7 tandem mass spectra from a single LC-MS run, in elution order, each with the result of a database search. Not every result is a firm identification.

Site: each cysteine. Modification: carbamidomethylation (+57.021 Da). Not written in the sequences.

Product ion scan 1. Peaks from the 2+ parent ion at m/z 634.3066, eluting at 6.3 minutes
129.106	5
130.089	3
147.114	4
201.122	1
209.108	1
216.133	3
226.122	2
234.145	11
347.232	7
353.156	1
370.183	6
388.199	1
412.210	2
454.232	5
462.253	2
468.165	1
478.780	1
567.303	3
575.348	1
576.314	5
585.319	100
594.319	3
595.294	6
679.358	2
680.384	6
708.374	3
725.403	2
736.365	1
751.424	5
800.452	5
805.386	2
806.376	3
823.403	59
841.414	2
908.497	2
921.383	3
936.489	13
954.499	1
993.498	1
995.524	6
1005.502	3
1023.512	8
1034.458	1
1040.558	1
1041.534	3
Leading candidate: S[+79.9663]GSRPQLDLSK, probability 60%; alternatively SGS[+79.9663]RPQLDLSK, probability 40%
The site of the modification is ambiguous.
Peaks accounted for (first sequence): 147.114 y1, 234.145 y2, 347.232 y3, 462.253 y4, 575.348 y5, 800.452 y7, 478.780 y8^2+, 468.165 b4, 921.383 b8, 1034.458 b9, 216.133 y2-18, 370.183 b4-98, 595.294 b6-98, 708.374 b7-98, 823.403 b8-98, 412.210 b8-98^2+, 936.489 b9-98, 1023.512 b10-98, 585.319 prec-98^2+, 201.122 internal LS, 454.232 internal PQLD

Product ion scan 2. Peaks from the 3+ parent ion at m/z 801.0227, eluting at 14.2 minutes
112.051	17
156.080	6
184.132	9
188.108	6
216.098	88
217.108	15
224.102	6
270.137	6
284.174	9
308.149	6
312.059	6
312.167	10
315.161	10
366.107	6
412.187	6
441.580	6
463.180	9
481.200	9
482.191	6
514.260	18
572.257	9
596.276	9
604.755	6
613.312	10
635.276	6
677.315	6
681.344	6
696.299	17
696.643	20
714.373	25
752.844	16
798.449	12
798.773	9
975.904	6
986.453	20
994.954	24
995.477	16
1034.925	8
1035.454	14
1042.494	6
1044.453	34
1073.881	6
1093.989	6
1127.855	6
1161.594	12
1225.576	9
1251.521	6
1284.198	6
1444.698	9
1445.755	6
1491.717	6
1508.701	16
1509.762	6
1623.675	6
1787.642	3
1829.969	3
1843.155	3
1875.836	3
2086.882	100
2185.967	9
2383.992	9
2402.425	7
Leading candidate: TNVPDAQS[+79.9663]PGEM[+15.9949]NLHTVETHK, probability 90%
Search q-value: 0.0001; Residues whose order the peaks leave open: T1-N2, P4-S8, P9-E11, M12-H15, T16-V17, E18-T19, H20-K21
Peaks accounted for: 284.174 y2, 514.260 y4, 714.373 y6, 1225.576 y10, 613.312 y10^2+, 1508.701 y13, 2086.882 y18, 696.299 y18^3+, 2185.967 y19, 216.098 b2, 315.161 b3, 1161.594 y10-64, 1491.717 y13-17, 994.954 y18-98^2+, 1034.925 y18-18^2+, 1035.454 y18-17^2+, 1623.675 b15-64

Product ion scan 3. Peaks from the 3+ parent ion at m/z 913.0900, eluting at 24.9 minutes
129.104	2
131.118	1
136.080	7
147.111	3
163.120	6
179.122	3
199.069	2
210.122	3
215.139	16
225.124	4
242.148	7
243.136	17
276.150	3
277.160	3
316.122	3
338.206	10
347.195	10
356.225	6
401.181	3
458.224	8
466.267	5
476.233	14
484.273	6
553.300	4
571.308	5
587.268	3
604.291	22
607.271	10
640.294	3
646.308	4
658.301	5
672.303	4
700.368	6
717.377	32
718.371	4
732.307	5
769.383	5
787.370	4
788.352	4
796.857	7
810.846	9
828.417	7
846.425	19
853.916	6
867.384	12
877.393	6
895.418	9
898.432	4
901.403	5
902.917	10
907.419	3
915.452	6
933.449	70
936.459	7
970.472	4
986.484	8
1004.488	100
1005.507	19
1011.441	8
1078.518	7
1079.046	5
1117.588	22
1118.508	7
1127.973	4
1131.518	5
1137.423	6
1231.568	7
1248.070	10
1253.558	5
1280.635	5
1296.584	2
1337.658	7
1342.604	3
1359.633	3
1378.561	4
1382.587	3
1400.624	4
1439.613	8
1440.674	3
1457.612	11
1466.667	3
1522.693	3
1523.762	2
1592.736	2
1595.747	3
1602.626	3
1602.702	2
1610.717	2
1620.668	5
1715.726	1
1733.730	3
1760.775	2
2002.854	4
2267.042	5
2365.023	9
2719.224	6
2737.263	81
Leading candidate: EILQSES[+79.9663]FKEEGYLASELQEAEK, probability 98%
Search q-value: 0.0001; Residues whose order the peaks leave open: E1-I2, L3-Q4, E6-K9
Peaks accounted for: 147.111 y1, 276.150 y2, 347.195 y3, 476.233 y4, 604.291 y5, 717.377 y6, 846.425 y7, 933.449 y8, 1004.488 y9, 1117.588 y10, 1280.635 y11, 1337.658 y12, 1595.747 y14, 1248.070 y21^2+, 243.136 b2, 484.273 b4, 571.308 b5, 1400.624 b11, 1457.612 b12, 1620.668 b13, 810.846 b13^2+, 867.384 b14^2+, 902.917 b15^2+, 1131.518 b19^2+, 1231.568 b21^2+, 129.104 y1-18, 458.224 y4-18, 587.268 y5-17, 828.417 y7-18, 915.452 y8-18, 986.484 y9-18, 970.472 y17-98^2+, 1078.518 y19-98^2+, 1118.508 y19-18^2+, 2365.023 y20-17, 225.124 b2-18, 338.206 b3-18, 466.267 b4-18, 553.300 b5-18, 769.383 b7-98, 1253.558 b10-18, 1382.587 b11-18, 1359.633 b12-98, 1439.613 b12-18, 1522.693 b13-98, 1602.702 b13-18, 1715.726 b14-18, 853.916 b15-98^2+, 2002.854 b17-18, 215.139 a2, 907.419 prec-17^3+, 2737.263 prec, 242.148 internal LQ

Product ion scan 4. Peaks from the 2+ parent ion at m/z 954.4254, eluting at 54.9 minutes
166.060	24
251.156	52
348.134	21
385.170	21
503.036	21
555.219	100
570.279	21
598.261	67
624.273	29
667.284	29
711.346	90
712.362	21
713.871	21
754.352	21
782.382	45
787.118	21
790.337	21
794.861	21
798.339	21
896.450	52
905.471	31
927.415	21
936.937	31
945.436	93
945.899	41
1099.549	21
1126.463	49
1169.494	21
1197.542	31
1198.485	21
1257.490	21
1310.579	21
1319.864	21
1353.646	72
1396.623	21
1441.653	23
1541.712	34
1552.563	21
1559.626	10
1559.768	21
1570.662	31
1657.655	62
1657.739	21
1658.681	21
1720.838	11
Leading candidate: LHSEMIAEEEAIGSS[+79.9663]PK, probability 65%; alternatively LHSEMIAEEEAIGS[+79.9663]SPK, probability 25%
The site of the modification is ambiguous.
Peaks accounted for (first sequence): 555.219 y5, 1126.463 y10, 1310.579 y12, 1570.662 y14, 598.261 b5, 711.346 b6, 782.382 b7, 1169.494 b10, 1353.646 b12, 945.899 prec-17^2+

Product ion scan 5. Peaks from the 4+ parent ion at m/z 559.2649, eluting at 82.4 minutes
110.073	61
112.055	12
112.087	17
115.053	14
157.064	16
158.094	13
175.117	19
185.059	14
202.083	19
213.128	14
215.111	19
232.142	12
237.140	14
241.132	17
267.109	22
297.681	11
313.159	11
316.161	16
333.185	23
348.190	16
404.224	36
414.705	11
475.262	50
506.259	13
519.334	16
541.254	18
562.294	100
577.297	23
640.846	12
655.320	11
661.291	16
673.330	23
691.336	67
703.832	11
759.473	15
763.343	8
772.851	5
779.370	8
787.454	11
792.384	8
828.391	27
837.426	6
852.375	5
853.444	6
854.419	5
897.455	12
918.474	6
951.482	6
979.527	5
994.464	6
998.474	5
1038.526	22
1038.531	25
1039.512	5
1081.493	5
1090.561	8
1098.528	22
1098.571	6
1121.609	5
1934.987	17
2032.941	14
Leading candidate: SNTS[+79.9663]DTRPRTPIHESAATGR, probability 30%; alternatively SNTSDTRPRT[+79.9663]PIHESAATGR, probability 30%; alternatively SNT[+79.9663]SDTRPRTPIHESAATGR, probability 20%; alternatively SNTSDT[+79.9663]RPRTPIHESAATGR, probability 15%
The site of the modification is ambiguous.
Peaks accounted for (first sequence): 175.117 y1, 232.142 y2, 333.185 y3, 404.224 y4, 475.262 y5, 562.294 y6, 691.336 y7, 828.391 y8, 414.705 y8^2+, 1038.531 y10, 2032.941 y18, 202.083 b2, 703.832 b12^2+, 158.094 y1-17, 215.111 y2-17, 316.161 y3-17, 673.330 y7-18, 1934.987 y18-98, 185.059 b2-17, 1098.528 b10-98, 763.343 b13-18^2+, 267.109 internal HE, 110.073 imm(H), 112.087 imm(R-17)

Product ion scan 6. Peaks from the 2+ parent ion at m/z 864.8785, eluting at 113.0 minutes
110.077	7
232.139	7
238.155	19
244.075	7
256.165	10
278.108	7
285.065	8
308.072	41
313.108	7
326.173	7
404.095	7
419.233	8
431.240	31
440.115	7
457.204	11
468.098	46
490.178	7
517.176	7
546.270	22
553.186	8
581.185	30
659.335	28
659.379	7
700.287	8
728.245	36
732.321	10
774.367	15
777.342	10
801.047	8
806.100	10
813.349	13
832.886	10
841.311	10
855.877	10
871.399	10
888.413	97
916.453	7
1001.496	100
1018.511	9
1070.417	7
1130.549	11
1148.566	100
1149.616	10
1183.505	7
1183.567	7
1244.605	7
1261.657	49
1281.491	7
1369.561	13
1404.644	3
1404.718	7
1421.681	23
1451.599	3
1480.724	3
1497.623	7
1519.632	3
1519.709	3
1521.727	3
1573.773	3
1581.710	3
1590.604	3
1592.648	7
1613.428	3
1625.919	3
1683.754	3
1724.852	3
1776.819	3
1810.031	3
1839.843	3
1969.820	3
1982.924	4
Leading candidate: M[+15.9949]CCLFINDLDAGAGR, probability 99%
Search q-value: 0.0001; Residues whose order the peaks leave open: G12-A13, G14-R15
Peaks accounted for: 232.139 y2, 431.240 y5, 546.270 y6, 659.335 y7, 774.367 y8, 888.413 y9, 1001.496 y10, 1148.566 y11, 1261.657 y12, 1421.681 y13, 1581.710 y14, 308.072 b2, 468.098 b3, 581.185 b4, 728.245 b5, 1070.417 b8, 1183.505 b9, 1369.561 b11, 1497.623 b13, 871.399 y9-17, 1130.549 y11-18, 1244.605 y12-17, 1404.644 y13-17, 244.075 b2-64, 777.342 b6-64, 1281.491 b10-17, 440.115 a3, 855.877 prec-18^2+

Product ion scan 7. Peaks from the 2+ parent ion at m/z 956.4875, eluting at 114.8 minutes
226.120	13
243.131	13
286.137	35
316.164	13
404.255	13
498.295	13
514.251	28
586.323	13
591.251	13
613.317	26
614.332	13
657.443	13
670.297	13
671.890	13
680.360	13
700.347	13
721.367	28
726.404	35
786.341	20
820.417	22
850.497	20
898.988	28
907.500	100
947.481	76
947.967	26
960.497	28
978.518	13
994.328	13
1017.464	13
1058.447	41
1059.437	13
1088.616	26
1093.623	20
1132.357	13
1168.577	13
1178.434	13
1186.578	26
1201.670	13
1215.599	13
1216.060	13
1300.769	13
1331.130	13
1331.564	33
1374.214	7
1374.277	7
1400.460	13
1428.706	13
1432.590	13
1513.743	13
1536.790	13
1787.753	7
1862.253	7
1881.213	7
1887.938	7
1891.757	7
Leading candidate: DLGLDVIKGT[+79.9663]VSTEGSIK, probability 80%; alternatively DLGLDVIKGTVS[+79.9663]TEGSIK, probability 10%; alternatively DLGLDVIKGTVST[+79.9663]EGSIK, probability 5%
The site of the modification is ambiguous.
Peaks accounted for (first sequence): 404.255 y4, 721.367 y7, 1186.578 y11, 1513.743 y14, 898.988 y17^2+, 286.137 b3, 514.251 b5, 613.317 b6, 726.404 b7, 960.497 y10-98, 1088.616 y11-98, 1168.577 y11-18, 1201.670 y12-98, 1300.769 y13-98, 1093.623 b11-98, 907.500 prec-98^2+, 947.481 prec-18^2+, 947.967 prec-17^2+

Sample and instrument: Sample source (organism): Arabidopsis thaliana. The study examines how the Raf-like kinases Raf36 and Raf22, which act downstream of SnRK2 kinases, shape abscisic acid (ABA) signalling in Arabidopsis. Phosphoproteomes of wild-type and raf22raf36-1 double mutant plants were compared to find proteins phosphorylated downstream of these kinases. The sample was digested using trypsin. The instrument in this experiment was TripleTOF 5600.